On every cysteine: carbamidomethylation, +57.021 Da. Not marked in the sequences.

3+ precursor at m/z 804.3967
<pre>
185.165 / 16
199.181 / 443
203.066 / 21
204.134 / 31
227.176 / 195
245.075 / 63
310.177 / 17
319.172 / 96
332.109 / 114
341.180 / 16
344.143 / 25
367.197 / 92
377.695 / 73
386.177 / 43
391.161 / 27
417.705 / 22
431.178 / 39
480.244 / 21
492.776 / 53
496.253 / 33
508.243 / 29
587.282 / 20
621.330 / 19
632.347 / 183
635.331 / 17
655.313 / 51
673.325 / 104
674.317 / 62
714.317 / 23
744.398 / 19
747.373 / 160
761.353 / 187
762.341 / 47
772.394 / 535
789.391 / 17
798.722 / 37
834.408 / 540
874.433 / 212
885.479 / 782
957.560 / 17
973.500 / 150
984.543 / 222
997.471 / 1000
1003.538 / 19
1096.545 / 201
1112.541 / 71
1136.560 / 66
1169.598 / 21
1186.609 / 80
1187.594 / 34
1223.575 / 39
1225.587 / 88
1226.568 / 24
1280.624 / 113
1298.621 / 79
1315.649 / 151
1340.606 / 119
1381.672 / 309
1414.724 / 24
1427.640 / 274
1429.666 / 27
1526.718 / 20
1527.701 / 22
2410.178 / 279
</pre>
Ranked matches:
1. (carb)-RADISSVLVSDEVYSDANKGSR, probability 65%
Neutral mass: 2410.168 Da
Fragment matches:
997.47 y9
885.48 b8
834.41 y8
772.39 b7
1427.64 y13
984.54 b9
1096.55 y10
632.35 y6
747.37 y7
1315.65 b12
1340.61 y12
332.11 internal SDE
673.33 b6
319.17 y3
1225.59 y11
1186.61 b11
1298.62 b12-17
377.70 b7-18^2
245.08 internal DE
492.78 b9^2
655.31 b6-18
386.18 b3
431.18 internal VSDE
798.72 prec-17^3
344.14 internal DEV
1414.72 b13
714.32 y13^2
417.71 y8^2
203.07 internal SD
1526.72 y14
744.40 a7
789.39 b14^2

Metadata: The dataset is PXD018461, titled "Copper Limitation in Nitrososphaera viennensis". Species: Nitrososphaera viennensis EN76. The sample: strain: EN76; material: cells; treatment: copper limitation (TETA chelator); time: 13 days; extract: TRIzol protein extract. Protein digestion was performed with trypsin. Measurements were performed with Q Exactive Plus as the instrument. The peak lists were processed by MaxQuant, which moves fragments of known charge to their 1+ m/z.